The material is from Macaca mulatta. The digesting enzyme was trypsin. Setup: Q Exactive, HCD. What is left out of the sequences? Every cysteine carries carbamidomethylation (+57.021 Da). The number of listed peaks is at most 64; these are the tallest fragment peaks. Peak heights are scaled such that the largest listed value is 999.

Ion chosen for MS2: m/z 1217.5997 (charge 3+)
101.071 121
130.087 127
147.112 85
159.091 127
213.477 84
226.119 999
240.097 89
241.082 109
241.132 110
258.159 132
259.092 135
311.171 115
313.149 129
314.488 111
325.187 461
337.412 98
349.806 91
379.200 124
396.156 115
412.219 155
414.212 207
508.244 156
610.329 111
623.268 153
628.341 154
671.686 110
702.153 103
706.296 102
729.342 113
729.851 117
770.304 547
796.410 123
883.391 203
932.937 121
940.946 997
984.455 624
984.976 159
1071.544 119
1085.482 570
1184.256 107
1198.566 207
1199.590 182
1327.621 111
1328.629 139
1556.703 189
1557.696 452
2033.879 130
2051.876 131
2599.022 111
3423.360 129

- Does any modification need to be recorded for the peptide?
  Yes, report oxidation on M26.

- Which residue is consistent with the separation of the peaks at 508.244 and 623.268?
  The gap comes to 115.024. The residue that fits is aspartate (D), residue mass 115.027.

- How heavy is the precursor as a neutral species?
  It comes to 3649.777 Da, via (m/z − 1.00728) × 3.

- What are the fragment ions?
  147.11 is y1 | 379.20 is y3 | 508.24 is y4 | 623.27 is y5 | 770.30 is y6 | 883.39 is y7 | 984.46 is y8 | 1085.48 is y9 | 1198.57 is y10 | 1327.62 is y11 | 1556.70 is y13 | 940.95 is y16++ | 414.21 is b3 | 628.34 is b5 | 1071.54 is b9 | 1199.59 is b10 | 1328.63 is b11 | 130.09 is y1-NH3 | 610.33 is b5-H2O | 258.16 is a2 | 226.12 is internal PQ | 241.08 is internal EE-H2O | 259.09 is internal EE | 313.15 is internal SPQ | 325.19 is internal PQV | 412.22 is internal SPQV | 101.07 is imm Q | 159.09 is imm W

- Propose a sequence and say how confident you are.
  WVQTLSEQVQEELLSPQVTQELTTLM[+15.9949]DETMK, very high, 99%

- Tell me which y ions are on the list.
  y1, y3, y4, y5, y6, y7, y8, y9, y10, y11, y13 and y16.

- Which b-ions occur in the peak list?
  b3, b5, b9, b10 and b11.

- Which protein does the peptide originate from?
  Apolipoprotein E (APOE, Q28502), residues 57 to 87; number of other genes with the same peptide: 1.

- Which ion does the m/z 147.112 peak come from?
  mz=147.112; ion=y1; description=the last residue (K), charge 1+